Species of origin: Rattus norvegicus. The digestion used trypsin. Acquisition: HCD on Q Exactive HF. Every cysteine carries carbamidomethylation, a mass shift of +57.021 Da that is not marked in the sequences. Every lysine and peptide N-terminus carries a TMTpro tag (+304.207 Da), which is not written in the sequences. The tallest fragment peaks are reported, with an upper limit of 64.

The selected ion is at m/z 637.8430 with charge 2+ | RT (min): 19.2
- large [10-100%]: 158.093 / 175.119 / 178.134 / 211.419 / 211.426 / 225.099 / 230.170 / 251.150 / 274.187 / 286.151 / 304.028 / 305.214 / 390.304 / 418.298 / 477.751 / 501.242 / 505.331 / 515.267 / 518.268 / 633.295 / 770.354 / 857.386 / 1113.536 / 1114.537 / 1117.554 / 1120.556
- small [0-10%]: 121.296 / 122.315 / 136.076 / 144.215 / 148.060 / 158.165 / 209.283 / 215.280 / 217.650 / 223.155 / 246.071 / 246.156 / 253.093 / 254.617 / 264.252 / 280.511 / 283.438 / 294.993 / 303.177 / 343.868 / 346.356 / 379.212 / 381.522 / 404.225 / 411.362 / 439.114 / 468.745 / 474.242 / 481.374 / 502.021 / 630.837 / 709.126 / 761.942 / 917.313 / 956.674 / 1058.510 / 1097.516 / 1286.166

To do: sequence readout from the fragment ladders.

The precursor has m/z 637.8430 and charge 2+, which gives a neutral mass of 1273.671 Da.

The y ladder begins at 19.018 (water plus a proton) and is read from the C-terminus:
y1 175.119: +156.101 = R
y2 246.156: +71.037 = A
y3 303.177: +57.021 = G
y4 404.225: +101.048 = T
y5 518.268: +114.043 = N
y6 633.295: +115.027 = D
y7 770.354: +137.059 = H
y8 857.386: +87.032 = S
Taking the last y ion from MH+ leaves 417.29 = L/I with the terminal +304.21

The b ladder begins at 1.007 (a proton) and is read from the N-terminus:
b1 418.298: +417.291 = L/I with the terminal +304.21
b2 505.331: +87.033 = S

Spectrum assigned to LSHDNTGAR (calc. 1273.670 Da). The masses do not tell L from I, so that choice is not read from the ladders.

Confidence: confident
Fragment matches: {"175.119": "y1", "246.156": "y2", "303.177": "y3", "404.225": "y4", "518.268": "y5", "633.295": "y6", "770.354": "y7", "857.386": "y8", "418.298": "b1", "505.331": "b2", "379.212": "b4 2+", "515.267": "b7 2+", "158.093": "y1-NH3", "286.151": "y3-NH3", "501.242": "y5-NH3", "477.751": "b6-H2O 2+", "390.304": "a1", "305.214": "cleaved tag"}